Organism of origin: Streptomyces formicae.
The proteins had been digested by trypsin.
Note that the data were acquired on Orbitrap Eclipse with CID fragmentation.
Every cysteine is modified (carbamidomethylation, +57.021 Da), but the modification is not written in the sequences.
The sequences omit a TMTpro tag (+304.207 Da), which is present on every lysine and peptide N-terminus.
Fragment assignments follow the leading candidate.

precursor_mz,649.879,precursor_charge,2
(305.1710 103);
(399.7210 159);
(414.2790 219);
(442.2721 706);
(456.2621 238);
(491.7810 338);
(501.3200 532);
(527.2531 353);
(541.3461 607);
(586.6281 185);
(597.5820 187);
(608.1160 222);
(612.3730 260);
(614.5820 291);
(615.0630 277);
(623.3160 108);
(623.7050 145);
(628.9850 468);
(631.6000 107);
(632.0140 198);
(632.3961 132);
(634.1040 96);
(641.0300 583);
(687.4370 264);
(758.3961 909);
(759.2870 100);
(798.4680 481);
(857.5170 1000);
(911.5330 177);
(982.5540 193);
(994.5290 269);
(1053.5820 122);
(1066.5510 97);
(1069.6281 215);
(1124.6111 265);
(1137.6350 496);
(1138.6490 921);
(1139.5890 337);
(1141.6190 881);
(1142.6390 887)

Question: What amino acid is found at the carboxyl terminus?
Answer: R (arginine).

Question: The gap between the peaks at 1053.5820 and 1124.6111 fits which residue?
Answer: The spacing comes out at 71.0291. That corresponds to alanine (A), residue mass 71.0371.

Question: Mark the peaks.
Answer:
  501.3200 y5
  758.3961 y8
  857.5170 y9
  442.2721 b1
  541.3461 b2
  612.3730 b3
  798.4680 b5
  399.7210 b5^2
  911.5330 b6
  456.2621 b6^2
  982.5540 b7
  491.7810 b7^2
  1053.5820 b8
  1124.6111 b9
  414.2790 a1

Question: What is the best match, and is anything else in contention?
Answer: HVAGEIAAAR
Confidence in the match: almost certain

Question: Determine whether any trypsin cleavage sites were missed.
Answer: No, none.